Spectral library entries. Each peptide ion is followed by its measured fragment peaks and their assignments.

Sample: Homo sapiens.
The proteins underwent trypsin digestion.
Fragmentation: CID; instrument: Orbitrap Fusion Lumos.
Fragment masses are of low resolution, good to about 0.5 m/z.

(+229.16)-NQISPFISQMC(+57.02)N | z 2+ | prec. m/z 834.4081
275.1 / 2,
292.1 / 3,
293.1 / 7 [y2],
344.3 / 1,
403.2 / 1,
424.2 / 11 [y3],
472.3 / 5 [b2],
507.2 / 7,
515.3 / 4,
534.3 / 2,
552.2 / 6 [y4],
557.4 / 2 [a3],
558.9 / 1,
562.3 / 2,
584.5 / 2,
585.4 / 51 [b3],
586.3 / 2 [b3 iso1],
604.4 / 2,
613.9 / 2,
621.2 / 2,
622.5 / 4,
623.3 / 1,
639.3 / 62 [y5],
640.0 / 3,
661.5 / 2,
671.5 / 1,
672.5 / 58 [b4],
673.1 / 3,
688.4 / 18,
692.6 / 2,
696.9 / 2,
703.4 / 1,
723.0 / 3,
745.4 / 1,
752.4 / 10 [y6],
759.6 / 2,
768.4 / 9,
801.6 / 2,
802.5 / 7,
816.6 / 5,
817.9 / 1,
825.5 / 1,
864.4 / 2,
899.7 / 2,
916.6 / 15 [b6],
949.6 / 1,
951.5 / 2,
979.5 / 2,
996.5 / 56 [y8],
997.4 / 4 [y8 iso1],
1010.9 / 2,
1011.7 / 2 [b7-H2O],
1012.6 / 2 [b7-NH3],
1028.9 / 2,
1029.7 / 100 [b7],
1030.7 / 4 [b7 iso1],
1043.7 / 1,
1083.5 / 55 [y9],
1084.5 / 3 [y9 iso1],
1116.7 / 14 [b8],
1196.6 / 3 [y10],
1244.7 / 19 [b9],
1324.7 / 2,
1375.8 / 23 [b10]
Confidence: 0.99

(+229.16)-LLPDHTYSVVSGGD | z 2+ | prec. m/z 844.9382
393.3 / 11,
434.3 / 9 [y5],
444.8 / 9,
453.8 / 10,
456.4 / 10 [b2],
506.3 / 7,
513.3 / 4,
526.4 / 11,
533.4 / 5 [y6],
535.3 / 16 [b3-H2O or b7^2],
560.9 / 7,
569.9 / 42 [b8-H2O^2],
578.9 / 29 [b8^2],
605.4 / 5,
610.5 / 9,
614.4 / 10,
619.4 / 100 [b9-H2O^2],
628.4 / 25,
663.9 / 11,
668.7 / 16 [b4],
677.9 / 68 [b10^2],
712.5 / 35 [b11-H2O^2],
721.4 / 22 [b11^2],
741.0 / 22,
750.0 / 8 [b12^2],
769.5 / 4,
778.5 / 29 [b13^2],
783.4 / 4 [y8],
799.5 / 4,
805.5 / 9 [b5],
812.2 / 4,
813.1 / 10,
818.2 / 14,
822.9 / 8,
827.3 / 16,
836.1 / 26 [p-H2O^2],
906.6 / 9 [b6],
922.6 / 4,
930.6 / 4,
931.5 / 8,
1022.6 / 4,
1023.5 / 6,
1043.6 / 7,
1044.7 / 9,
1069.6 / 16 [b7],
1138.7 / 4 [b8-H2O],
1156.7 / 10 [b8],
1158.6 / 8,
1182.6 / 10,
1183.6 / 20,
1233.6 / 8 [y12],
1237.7 / 8 [b9-H2O],
1255.8 / 20 [b9],
1257.7 / 7,
1295.7 / 8,
1296.7 / 24,
1354.8 / 9 [b10],
1459.7 / 9,
1514.8 / 7,
1530.9 / 9,
1531.8 / 11,
1532.8 / 6,
1533.8 / 10,
1534.8 / 7
Confidence: 0.99

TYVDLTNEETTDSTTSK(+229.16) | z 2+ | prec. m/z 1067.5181
376.3 / 22 [y1],
463.3 / 41 [y2],
564.4 / 60 [y3],
565.3 / 18 [y3 iso1],
592.3 / 16 [b5],
665.4 / 29 [y4 or a6],
666.5 / 24,
676.3 / 15 [b6-NH3],
694.3 / 16,
752.5 / 93 [y5],
753.6 / 56 [y5 iso1],
789.4 / 14 [b7-H2O],
790.5 / 20 [b7-NH3],
867.5 / 91 [y6],
868.5 / 80,
877.5 / 28,
886.4 / 15,
902.5 / 14,
918.4 / 19 [b8-H2O],
919.5 / 31 [b8-NH3],
926.9 / 24,
936.3 / 54,
937.3 / 36,
950.2 / 37,
951.2 / 23,
968.7 / 92 [y7],
969.6 / 55 [y7 iso1],
1028.5 / 15,
1031.7 / 19,
1032.6 / 14,
1034.7 / 16,
1035.9 / 16,
1037.2 / 16,
1047.5 / 16 [b9-H2O],
1048.5 / 28 [b9-NH3],
1050.2 / 88,
1051.4 / 17,
1148.5 / 15 [b10-H2O],
1149.6 / 26 [b10-NH3],
1150.5 / 21 [b10-NH3 iso1],
1166.6 / 16 [b10],
1180.7 / 20 [y9-H2O],
1198.7 / 100 [y9],
1199.7 / 93 [y9 iso1],
1232.6 / 20,
1249.6 / 17 [b11-H2O],
1250.6 / 18 [b11-NH3],
1268.7 / 20,
1310.7 / 20 [y10-NH3],
1327.7 / 44 [y10],
1328.7 / 62,
1383.7 / 39,
1424.7 / 18 [y11-NH3],
1441.8 / 50 [y11],
1442.7 / 96,
1470.7 / 18,
1525.8 / 18 [y12-NH3],
1542.8 / 54 [y12],
1543.8 / 85,
1571.7 / 16,
1654.8 / 15 [b15-NH3],
1672.8 / 30,
1759.9 / 25,
1771.9 / 23
Confidence: 0.99